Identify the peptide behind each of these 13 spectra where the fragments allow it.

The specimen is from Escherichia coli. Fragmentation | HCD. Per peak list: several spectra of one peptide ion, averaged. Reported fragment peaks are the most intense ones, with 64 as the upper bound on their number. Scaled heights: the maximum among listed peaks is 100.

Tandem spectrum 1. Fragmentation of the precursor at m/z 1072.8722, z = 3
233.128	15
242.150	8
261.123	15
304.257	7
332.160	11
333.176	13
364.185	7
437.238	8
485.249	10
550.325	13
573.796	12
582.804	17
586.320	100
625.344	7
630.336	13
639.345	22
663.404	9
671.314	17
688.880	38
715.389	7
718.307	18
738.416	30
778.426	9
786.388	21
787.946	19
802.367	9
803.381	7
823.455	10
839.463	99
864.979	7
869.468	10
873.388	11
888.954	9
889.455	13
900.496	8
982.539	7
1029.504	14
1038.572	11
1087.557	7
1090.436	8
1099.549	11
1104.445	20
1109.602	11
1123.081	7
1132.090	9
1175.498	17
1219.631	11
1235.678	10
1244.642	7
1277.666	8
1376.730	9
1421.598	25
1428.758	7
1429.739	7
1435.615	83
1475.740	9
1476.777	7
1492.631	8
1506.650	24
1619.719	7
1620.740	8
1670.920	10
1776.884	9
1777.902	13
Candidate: YGVPPELIIDFLALM[+15.9949]GDSSDN[+0.9840]IPGVPGVGEK 0.60
Annotated peaks:
332.160 → int ALM[+15.9949]
333.176 → y3
437.238 → int PPEL
550.325 → int PPELI
582.804 → y12-H2O++
586.320 → y6
663.404 → int PPELII
839.463 → y9
869.468 → b8
982.539 → b9
1244.642 → b11
1428.758 → b13
1429.739 → b13 iso1
1670.920 → b15-H2O

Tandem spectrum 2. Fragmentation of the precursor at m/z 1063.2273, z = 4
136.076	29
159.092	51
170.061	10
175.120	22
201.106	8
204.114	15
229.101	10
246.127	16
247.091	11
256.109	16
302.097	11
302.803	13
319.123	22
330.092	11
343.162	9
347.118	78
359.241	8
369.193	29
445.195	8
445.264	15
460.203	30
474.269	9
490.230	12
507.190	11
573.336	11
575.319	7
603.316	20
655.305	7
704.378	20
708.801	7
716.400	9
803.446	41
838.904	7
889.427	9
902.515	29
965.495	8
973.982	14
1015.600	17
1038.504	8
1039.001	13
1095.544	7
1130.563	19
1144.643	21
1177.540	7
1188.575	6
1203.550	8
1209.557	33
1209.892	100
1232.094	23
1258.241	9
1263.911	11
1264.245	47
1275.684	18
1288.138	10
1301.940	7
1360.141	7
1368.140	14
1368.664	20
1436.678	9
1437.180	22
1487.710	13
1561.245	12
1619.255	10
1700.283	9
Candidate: WC[+57.0215]IYPMYDFTHC[+57.0215]ISDALEGITHSLC[+57.0215]TLEFQ[+0.9840]DNRR 0.55 or WC[+57.0215]IYPMYDFTHC[+57.0215]ISDALEGITHSLC[+57.0215]TLEFQDN[+0.9840]RR 0.40
These differ only in where the modification sits.
Annotated peaks, assuming the first:
136.076 → imm. Y
159.092 → imm. W
175.120 → y1
201.106 → int PM-CO
229.101 → int PM
319.123 → a2
347.118 → b2
445.264 → y3
460.203 → b3
507.190 → int PMYD
838.904 → y13++
889.427 → y14++
1039.001 → y17++
1095.544 → y18++
1177.540 → y29+++
1188.575 → y20++
1209.892 → y30+++
1232.094 → y21++
1264.245 → y31+++
1301.940 → y32+++
1360.141 → y23-NH3++
1368.664 → y23++
1437.180 → y24++
1487.710 → y25++
1561.245 → y26++
1700.283 → y28++

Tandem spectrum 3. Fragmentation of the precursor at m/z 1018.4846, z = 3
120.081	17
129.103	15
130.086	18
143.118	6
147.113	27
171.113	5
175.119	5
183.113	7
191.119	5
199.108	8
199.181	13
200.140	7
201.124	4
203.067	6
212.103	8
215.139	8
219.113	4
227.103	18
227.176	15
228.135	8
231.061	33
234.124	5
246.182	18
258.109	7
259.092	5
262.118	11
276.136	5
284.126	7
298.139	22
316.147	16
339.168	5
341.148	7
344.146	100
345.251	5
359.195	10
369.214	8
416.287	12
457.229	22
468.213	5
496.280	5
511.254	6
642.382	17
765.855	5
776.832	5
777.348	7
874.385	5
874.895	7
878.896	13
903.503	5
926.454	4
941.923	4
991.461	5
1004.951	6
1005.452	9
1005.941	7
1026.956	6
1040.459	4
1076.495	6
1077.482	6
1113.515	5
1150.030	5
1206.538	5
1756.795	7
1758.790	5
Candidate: DDLLLEEGAVELPEGEFNAAFNPEAVVK with a potassium ion in place of a proton (+37.956 Da) (unlocalised) 0.90
Annotated peaks:
120.081 → imm. F
129.103 → y1-H2O
130.086 → y1-NH3
143.118 → int AV-CO
147.113 → y1
171.113 → int AV
191.119 → int AF-CO
199.108 → int PE-CO
199.181 → int LL-CO
203.067 → a2
212.103 → int NP
219.113 → int AF
227.103 → int PE
227.176 → int LL
228.135 → int GAV
231.061 → b2
234.124 → int FN-CO
246.182 → y2
258.109 → int EGA
259.092 → int EE
262.118 → int FN
284.126 → int PEG
298.139 → int PEA
316.147 → a3
341.148 → int NPE
344.146 → b3
345.251 → y3
416.287 → y4
457.229 → b4
496.280 → int PEAVV
642.382 → y6
765.855 → y14++
878.896 → y16++
991.461 → y18-NH3++
1076.495 → y20-NH3++
1756.795 → y16

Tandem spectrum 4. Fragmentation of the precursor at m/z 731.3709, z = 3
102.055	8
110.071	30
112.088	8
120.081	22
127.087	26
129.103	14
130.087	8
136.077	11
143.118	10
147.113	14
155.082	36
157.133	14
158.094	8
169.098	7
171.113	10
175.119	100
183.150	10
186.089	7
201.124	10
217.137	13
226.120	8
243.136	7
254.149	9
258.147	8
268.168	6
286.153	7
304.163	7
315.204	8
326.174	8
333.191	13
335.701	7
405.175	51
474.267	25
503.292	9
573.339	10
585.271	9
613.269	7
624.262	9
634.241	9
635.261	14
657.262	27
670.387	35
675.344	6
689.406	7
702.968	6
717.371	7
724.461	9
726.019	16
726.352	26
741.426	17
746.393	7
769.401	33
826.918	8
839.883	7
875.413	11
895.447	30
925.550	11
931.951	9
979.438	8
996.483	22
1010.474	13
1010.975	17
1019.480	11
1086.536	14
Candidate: GPLDHDGFS[+42.0106]AVEAIAPGVIER 0.90
Annotated peaks:
102.055 → imm. E
110.071 → imm. H
112.088 → imm. R-NH3
120.081 → imm. F
127.087 → a2
143.118 → int AV-CO
155.082 → b2
158.094 → y1-NH3
169.098 → int AP
171.113 → int AV
175.119 → y1
226.120 → int APG
243.136 → int IE
254.149 → int PGV
268.168 → b3
286.153 → y2-H2O
304.163 → y2
326.174 → int PLD
335.701 → y6++
405.175 → int GFS[+42.0106]A
573.339 → y5
670.387 → y6
726.352 → b14++
741.426 → y7
925.550 → y9

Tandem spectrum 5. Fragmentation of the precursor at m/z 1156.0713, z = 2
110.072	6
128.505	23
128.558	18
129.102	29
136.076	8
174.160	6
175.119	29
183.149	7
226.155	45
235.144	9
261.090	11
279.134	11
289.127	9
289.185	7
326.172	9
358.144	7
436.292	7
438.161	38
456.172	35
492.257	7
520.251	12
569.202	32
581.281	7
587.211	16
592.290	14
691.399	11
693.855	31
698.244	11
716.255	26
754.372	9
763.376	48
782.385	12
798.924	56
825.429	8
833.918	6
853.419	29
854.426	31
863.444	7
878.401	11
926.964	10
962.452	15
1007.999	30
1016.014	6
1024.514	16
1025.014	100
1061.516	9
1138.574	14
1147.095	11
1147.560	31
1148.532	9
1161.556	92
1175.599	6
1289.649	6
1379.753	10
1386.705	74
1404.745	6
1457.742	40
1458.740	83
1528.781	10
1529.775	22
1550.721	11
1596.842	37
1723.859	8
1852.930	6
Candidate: YVPVEGHAPWLVSGN[+0.9840]ASELER 0.90
Annotated peaks:
110.072 → imm. H
136.076 → imm. Y
175.119 → y1
235.144 → a2
326.172 → int PVE
520.251 → int PVEGH
782.385 → b7
825.429 → a8
833.918 → y15++
853.419 → b8
854.426 → b8 iso1
926.964 → y17++
1016.014 → y19-H2O++
1025.014 → y19++
1147.095 → parent-H2O++
1147.560 → parent-NH3++
1175.599 → y11
1458.740 → y13
1529.775 → y14
1723.859 → y16
1852.930 → y17

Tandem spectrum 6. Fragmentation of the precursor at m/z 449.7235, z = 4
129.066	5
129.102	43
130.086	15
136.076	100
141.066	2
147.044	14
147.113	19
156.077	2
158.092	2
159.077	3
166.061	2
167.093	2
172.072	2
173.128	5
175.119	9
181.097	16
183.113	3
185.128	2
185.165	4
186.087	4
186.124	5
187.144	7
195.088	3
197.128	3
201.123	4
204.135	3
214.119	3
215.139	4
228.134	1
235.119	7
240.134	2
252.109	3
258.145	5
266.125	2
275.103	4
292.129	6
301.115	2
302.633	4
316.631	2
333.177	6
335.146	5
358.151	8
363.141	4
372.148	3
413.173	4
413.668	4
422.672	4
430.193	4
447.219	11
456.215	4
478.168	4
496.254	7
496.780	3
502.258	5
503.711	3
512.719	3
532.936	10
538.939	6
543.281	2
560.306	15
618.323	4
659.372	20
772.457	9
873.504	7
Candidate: YQGGHN[+0.9840]AGHTLVINGEK 0.99
Annotated peaks:
129.066 → int AG
129.102 → y1-H2O
130.086 → y1-NH3
136.076 → imm. Y
147.113 → y1
158.092 → int QG-CO
167.093 → y3++
172.072 → int NG
186.087 → int QG
187.144 → int TL-CO
195.088 → int GH
197.128 → int TL-H2O
215.139 → int TL
228.134 → int IN
252.109 → int GGH
258.145 → y2-H2O
266.125 → int AGH
275.103 → b2-NH3
292.129 → b2
301.115 → int NGE
333.177 → y3
430.193 → y4-NH3
447.219 → y4
496.780 → y9-H2O++
502.258 → y15+++
503.711 → b10-H2O++
512.719 → b10++
543.281 → y5-NH3
560.306 → y5
618.323 → y12-H2O++
659.372 → y6
772.457 → y7
873.504 → y8

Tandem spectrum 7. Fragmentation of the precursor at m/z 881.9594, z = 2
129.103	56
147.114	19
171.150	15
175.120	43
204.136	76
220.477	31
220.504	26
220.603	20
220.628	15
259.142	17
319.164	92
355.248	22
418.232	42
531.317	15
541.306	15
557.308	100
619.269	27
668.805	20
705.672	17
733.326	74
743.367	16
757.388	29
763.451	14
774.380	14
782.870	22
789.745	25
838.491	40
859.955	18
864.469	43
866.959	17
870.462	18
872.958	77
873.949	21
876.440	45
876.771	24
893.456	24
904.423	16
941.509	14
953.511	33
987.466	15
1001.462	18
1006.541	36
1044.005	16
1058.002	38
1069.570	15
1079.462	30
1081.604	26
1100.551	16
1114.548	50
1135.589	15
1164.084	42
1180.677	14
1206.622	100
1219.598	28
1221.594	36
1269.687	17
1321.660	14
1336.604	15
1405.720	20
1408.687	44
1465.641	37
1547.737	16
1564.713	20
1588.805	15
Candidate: VVRSDAELAQSISMTR 0.99
Annotated peaks:
171.150 → a2
175.120 → y1
259.142 → y2-NH3
355.248 → b3
557.308 → b5
757.388 → b7
774.380 → y14-NH3++
872.958 → parent-H2O++
876.440 → y8-NH3
893.456 → y8
941.509 → b9
1006.541 → y9
1069.570 → b10
1135.589 → y10
1206.622 → y11
1269.687 → b12
1321.660 → y12
1408.687 → y13
1588.805 → b15

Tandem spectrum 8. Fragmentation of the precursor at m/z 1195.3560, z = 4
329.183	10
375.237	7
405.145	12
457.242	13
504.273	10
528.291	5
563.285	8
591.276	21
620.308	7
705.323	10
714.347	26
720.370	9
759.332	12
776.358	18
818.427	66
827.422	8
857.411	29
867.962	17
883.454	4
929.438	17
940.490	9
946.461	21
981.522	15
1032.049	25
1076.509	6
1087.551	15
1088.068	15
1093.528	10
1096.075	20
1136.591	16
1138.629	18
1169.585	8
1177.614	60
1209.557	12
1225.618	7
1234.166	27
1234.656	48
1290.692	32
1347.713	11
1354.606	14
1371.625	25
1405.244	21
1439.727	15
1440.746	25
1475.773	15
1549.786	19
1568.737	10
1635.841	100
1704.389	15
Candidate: YAENINAGLFDYPVLM[+15.9949]AADILLYQ[+0.9840]TNLVPVGEDQKQHLELSR 0.65 or YAENINAGLFDYPVLM[+15.9949]AADILLYQTN[+0.9840]LVPVGEDQKQHLELSR 0.20
These differ only in where the modification sits.
Annotated peaks, assuming the first:
329.183 → int TNL
375.237 → y3
405.145 → int M[+15.9949]AAD
457.242 → int PVLM[+15.9949]
504.273 → y4
528.291 → int PVLM[+15.9949]A
563.285 → a5
591.276 → b5
705.323 → b6
720.370 → y12++
759.332 → b7-NH3
776.358 → b7
818.427 → y14++
867.962 → y15++
929.438 → b9-NH3
946.461 → b9
981.522 → y17++
1032.049 → y18++
1076.509 → b10-NH3
1087.551 → y19-H2O++
1088.068 → y19-NH3++
1093.528 → b10
1136.591 → y30+++
1138.629 → y9
1169.585 → y20-NH3++
1225.618 → y21-H2O++
1234.656 → y21++
1347.713 → y23++
1354.606 → b12-NH3
1371.625 → b12
1405.244 → y24++
1439.727 → y12
1440.746 → y25++
1549.786 → y27++
1635.841 → y14
1704.389 → y30++

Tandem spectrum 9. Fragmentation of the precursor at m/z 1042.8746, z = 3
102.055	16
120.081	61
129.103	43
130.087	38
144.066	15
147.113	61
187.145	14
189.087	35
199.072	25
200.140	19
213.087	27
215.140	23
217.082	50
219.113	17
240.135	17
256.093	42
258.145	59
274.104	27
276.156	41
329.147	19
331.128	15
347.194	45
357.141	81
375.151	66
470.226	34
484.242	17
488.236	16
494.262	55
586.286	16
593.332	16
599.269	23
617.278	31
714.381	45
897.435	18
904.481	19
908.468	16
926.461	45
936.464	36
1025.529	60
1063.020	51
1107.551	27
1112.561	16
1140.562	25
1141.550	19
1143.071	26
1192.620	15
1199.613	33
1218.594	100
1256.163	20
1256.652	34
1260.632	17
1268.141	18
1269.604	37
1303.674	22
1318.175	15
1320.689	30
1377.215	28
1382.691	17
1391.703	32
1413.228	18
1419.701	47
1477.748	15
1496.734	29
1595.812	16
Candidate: DTGTIEIIAPLS[+43.0058]GEIVNIEDVPDVVFAEK 0.90
Annotated peaks:
102.055 → imm. E
120.081 → imm. F
129.103 → y1-H2O
130.087 → y1-NH3
147.113 → y1
187.145 → int TI-CO
189.087 → a2
199.072 → b2-H2O
213.087 → int PD
215.140 → int TI
217.082 → b2
219.113 → int FA
256.093 → b3-H2O
258.145 → y2-H2O
274.104 → b3
276.156 → y2
347.194 → y3
357.141 → b4-H2O
375.151 → b4
470.226 → b5-H2O
488.236 → b5
494.262 → y4
593.332 → y5
599.269 → b6-H2O
617.278 → b6
904.481 → y8
908.468 → y16++

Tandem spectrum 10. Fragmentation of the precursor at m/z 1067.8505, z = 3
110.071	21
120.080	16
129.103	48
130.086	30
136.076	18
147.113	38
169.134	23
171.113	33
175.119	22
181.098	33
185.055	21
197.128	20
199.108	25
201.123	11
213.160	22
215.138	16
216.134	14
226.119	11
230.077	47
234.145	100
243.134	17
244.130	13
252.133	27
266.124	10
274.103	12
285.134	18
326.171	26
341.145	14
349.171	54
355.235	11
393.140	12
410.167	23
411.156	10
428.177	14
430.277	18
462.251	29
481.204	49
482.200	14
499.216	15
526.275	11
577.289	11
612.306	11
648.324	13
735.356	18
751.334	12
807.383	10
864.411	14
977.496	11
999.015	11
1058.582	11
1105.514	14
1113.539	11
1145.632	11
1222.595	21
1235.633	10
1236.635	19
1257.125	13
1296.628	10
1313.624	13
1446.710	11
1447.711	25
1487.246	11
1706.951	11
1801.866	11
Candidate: DNPTALF[+31.9898]HQLC[+57.0215]EDRPATLLLESADIDSK 0.90
Annotated peaks:
110.071 → imm. H
120.080 → imm. F
129.103 → y1-H2O
130.086 → y1-NH3
147.113 → y1
171.113 → int PT-CO
181.098 → int PT-H2O
197.128 → int TL-H2O
199.108 → int PT
215.138 → int TL
216.134 → y2-H2O
230.077 → b2
234.145 → y2
243.134 → int LE
266.124 → int HQ
274.103 → int SAD
349.171 → y3
410.167 → b4-H2O
411.156 → b4-NH3
428.177 → b4
462.251 → y4
481.204 → b5-H2O
482.200 → b5-NH3
499.216 → b5
577.289 → y5
612.306 → b6
648.324 → y6
735.356 → y7
864.411 → y8
977.496 → y9

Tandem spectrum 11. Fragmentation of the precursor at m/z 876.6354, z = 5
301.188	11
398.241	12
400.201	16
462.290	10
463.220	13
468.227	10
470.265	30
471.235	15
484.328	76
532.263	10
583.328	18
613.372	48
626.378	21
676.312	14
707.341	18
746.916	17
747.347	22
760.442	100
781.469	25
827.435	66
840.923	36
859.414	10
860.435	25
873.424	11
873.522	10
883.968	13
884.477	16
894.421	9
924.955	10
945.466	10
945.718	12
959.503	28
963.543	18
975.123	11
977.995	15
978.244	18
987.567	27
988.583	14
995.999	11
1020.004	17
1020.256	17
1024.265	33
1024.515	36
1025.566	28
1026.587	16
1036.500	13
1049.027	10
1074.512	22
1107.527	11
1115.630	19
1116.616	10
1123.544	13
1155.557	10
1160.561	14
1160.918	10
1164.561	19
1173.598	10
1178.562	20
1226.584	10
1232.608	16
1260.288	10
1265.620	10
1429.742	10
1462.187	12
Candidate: WVNALVSELN[+0.9840]N[+0.9840]KEQHGSQWKFDVHTNAEQNLFEPIVR 0.65
Annotated peaks:
398.241 → int VNAL
400.201 → b3
471.235 → b4
484.328 → y4
613.372 → y5
760.442 → y6
873.522 → y7
883.968 → y15++
884.477 → y15++ iso1
987.567 → y8
988.583 → y8 iso1
1115.630 → y9
1116.616 → y9 iso1
1160.918 → y29+++
1429.742 → y12

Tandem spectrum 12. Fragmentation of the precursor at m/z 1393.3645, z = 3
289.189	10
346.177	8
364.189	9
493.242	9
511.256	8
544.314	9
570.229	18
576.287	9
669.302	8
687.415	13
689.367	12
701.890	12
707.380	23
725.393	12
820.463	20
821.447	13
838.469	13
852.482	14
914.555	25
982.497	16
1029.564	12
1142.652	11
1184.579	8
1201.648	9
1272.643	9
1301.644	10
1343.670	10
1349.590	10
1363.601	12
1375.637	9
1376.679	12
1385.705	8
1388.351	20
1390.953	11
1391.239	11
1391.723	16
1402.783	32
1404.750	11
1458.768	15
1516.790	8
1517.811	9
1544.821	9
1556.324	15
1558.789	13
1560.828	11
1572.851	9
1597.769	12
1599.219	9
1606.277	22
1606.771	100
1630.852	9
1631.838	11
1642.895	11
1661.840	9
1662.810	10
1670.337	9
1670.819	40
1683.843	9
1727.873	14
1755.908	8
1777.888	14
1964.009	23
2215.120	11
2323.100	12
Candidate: YLSFLTLKPTMYIANVN[+0.9840]EDGFENNPYLDQVREIAAK 0.80 or YLSFLTLKPTMYIAN[+0.9840]VNEDGFENNPYLDQVREIAAK 0.15
These differ only in where the modification sits.
Annotated peaks, assuming the first:
289.189 → y3
346.177 → b3-H2O
364.189 → b3
493.242 → b4-H2O
511.256 → b4
687.415 → y6
701.890 → y12++
707.380 → b6-H2O
725.393 → b6
820.463 → b7-H2O
838.469 → b7
914.555 → y8
982.497 → y17++
1029.564 → y9
1142.652 → y10
1402.783 → y12
1458.768 → b12
1516.790 → y13
1517.811 → y13 iso1
1597.769 → y28-H2O++
1606.771 → y28++
1630.852 → y14
1631.838 → y14 iso1
1642.895 → b14
1661.840 → y29-H2O++
1670.819 → y29++
1777.888 → y31++
1964.009 → y17
2215.120 → b19
2323.100 → y20

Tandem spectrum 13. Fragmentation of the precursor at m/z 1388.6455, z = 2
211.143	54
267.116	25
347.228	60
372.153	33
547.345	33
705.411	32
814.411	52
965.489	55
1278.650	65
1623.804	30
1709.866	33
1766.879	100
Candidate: YMMDQNNIGSGSTVAELMESASISLK 0.90
Annotated peaks:
267.116 → a2
347.228 → y3
547.345 → y5
705.411 → y7
965.489 → y9
1278.650 → y12
1709.866 → y17
1766.879 → y18